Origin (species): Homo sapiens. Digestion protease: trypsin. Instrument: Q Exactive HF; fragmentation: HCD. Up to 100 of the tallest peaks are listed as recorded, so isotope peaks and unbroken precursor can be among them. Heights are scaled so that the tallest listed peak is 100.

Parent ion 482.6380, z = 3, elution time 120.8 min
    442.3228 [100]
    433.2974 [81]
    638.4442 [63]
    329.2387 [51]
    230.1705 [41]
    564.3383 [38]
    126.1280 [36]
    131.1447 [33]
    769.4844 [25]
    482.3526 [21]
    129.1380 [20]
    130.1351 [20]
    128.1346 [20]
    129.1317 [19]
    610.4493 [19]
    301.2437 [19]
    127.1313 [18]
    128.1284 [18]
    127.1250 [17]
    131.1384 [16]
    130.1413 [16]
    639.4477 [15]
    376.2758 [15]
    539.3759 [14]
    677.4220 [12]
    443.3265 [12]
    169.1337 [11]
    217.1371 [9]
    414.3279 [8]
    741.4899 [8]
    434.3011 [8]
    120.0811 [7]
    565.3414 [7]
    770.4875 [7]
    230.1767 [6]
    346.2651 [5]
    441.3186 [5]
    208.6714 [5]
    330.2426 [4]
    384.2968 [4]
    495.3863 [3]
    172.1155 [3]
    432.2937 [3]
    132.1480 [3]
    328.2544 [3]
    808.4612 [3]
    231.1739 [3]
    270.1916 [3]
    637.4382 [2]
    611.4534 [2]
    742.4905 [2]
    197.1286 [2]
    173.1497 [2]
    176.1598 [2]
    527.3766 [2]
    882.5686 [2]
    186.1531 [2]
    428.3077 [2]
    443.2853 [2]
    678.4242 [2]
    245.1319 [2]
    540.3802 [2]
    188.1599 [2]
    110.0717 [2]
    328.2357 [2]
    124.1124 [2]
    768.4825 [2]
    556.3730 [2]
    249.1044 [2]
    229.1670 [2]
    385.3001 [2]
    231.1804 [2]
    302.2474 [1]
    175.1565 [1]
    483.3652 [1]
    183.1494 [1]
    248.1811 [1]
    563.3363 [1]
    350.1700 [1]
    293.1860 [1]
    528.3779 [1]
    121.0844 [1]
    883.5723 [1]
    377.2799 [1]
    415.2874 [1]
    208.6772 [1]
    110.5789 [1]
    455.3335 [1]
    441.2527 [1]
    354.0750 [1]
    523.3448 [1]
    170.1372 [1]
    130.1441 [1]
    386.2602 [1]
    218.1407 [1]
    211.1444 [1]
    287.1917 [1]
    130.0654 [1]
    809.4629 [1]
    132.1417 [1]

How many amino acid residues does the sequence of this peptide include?
Its length is 9 residues.

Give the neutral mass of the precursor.
1444.892 Da. Working: subtract the proton mass 1.00728 from the m/z, then multiply by 3.

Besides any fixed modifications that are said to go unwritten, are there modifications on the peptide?
Yes, record a TMT 6/10/11-plex tag on the N-terminus and a TMT 6/10/11-plex tag on K9.

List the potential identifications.
(+229.16)-VIPVMLMGK(+229.16)
Probability correct: 99%
Other possibilities: -

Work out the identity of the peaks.
376.28 = y1, 433.30 = y2, 564.34 = y3, 677.42 = y4, 808.46 = y5, 329.24 = b1, 442.32 = b2, 539.38 = b3, 638.44 = b4, 769.48 = b5, 882.57 = b6, 415.29 = y2-H2O, 301.24 = a1, 414.33 = a2, 610.45 = a4, 741.49 = a5, 169.13 = int PV-CO, 183.15 = int IP-CO, 197.13 = int PV, 211.14 = int IP, 217.14 = int ML-CO, 245.13 = int ML, 441.25 = int IPVM, 230.17 = intact tag, 126.13 = tag reporter, 127.13 = tag reporter, 127.13 = tag reporter, 128.13 = tag reporter, 128.13 = tag reporter, 129.13 = tag reporter, 129.14 = tag reporter, 130.14 = tag reporter, 130.14 = tag reporter, 130.14 = tag reporter, 131.14 = tag reporter, 131.14 = tag reporter, 132.14 = tag reporter+i, 132.15 = tag reporter+i, 170.14 = int PV-CO+i, 218.14 = int ML-CO+i, 231.17 = intact tag+i, 302.25 = a1+i, 330.24 = b1+i, 377.28 = y1+i, 434.30 = y2+i, 443.33 = b2+i, 540.38 = b3+i, 565.34 = y3+i, 611.45 = a4+i, 639.45 = b4+i, 678.42 = y4+i, 742.49 = a5+i, 770.49 = b5+i, 809.46 = y5+i, 883.57 = b6+i

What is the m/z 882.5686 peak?
m/z 882.5686, ion b6, the first 6 residues (VIPVML), charge 1+.

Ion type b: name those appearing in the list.
b1, b2, b3, b4, b5 and b6.